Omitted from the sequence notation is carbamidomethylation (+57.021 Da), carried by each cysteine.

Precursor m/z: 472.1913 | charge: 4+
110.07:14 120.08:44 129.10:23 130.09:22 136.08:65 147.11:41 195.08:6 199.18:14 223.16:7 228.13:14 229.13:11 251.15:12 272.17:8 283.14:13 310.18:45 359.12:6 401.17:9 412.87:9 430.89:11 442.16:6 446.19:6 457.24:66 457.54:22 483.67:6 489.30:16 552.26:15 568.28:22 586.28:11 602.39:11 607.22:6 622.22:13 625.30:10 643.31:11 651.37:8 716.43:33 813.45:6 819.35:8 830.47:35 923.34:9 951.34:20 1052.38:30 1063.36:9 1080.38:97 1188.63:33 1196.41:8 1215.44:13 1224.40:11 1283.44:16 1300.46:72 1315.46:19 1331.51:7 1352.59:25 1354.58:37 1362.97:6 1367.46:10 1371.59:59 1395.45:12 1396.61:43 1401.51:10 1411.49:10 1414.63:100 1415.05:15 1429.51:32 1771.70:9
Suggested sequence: NPDDITQEEYGEFYK plus a calcium ion in place of two protons (+37.947 Da), site not determined, probability 0.90
Source protein: Heat shock protein HSP 90-beta (HSP90AB1, P08238) | Position in protein: 292-306
Peak annotations:
- 120.08: immonium F
- 129.10: y1-H2O
- 130.09: y1-NH3
- 136.08: immonium Y
- 147.11: y1
- 195.08: b2-NH3
- 229.13: y3(2+)
- 310.18: y2
- 442.16: b4
- 457.24: y3
- 568.28: y4-H2O
- 586.28: y4
- 607.22: y9-NH3(2+)
- 625.30: y5-H2O
- 643.31: y5
- 923.34: a8
- 951.34: b8
- 1052.38: a9
- 1063.36: b9-NH3
- 1080.38: b9
- 1283.44: b11-NH3
- 1300.46: b11
- 1331.51: y10
- 1401.51: a12
- 1411.49: b12-H2O
- 1429.51: b12
- 1771.70: y14

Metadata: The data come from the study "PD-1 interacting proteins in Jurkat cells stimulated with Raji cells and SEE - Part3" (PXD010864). The sample material stems from Homo sapiens. Affinity purification-mass spectrometry of Twin-Strep-tagged PD-1 expressed in Jurkat T cells to define the PD-1 interactome after contact with Raji B cells, with or without PD-L1 and the superantigen SEE. Cells were lysed before or 2 and 5 min after contact, with untagged PD-1 Jurkat cells as specificity controls, in three biological replicates. The runs here are peak lists from data-dependent runs used for spectral library building. Experimental condition: strain: Jurkat T cells with Raji B cells; material: cell lysate; extract: Strep-Tactin affinity purification of PD-1 complexes. The protease here was trypsin. Spectrometer: Orbitrap Fusion Lumos. Fragments with a clear isotope pattern were recalculated as singly charged ions.